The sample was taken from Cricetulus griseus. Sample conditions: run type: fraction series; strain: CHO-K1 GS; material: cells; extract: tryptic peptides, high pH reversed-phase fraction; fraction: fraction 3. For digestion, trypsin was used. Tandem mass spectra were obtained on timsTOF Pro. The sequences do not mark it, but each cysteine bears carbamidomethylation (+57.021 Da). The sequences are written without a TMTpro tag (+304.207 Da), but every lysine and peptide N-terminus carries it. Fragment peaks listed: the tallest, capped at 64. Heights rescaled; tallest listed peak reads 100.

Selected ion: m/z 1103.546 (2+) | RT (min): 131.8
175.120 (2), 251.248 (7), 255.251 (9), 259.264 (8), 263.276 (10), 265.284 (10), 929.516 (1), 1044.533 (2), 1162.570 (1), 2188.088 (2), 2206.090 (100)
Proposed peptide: SGYAFVDYPDQNWAIR
Assignment confidence: 60%
Could also be: none
Identified fragments: 2206.090 [precursor] | 175.120 [y1] | 1044.533 [b7] | 1162.570 [y9] | 929.516 [b6]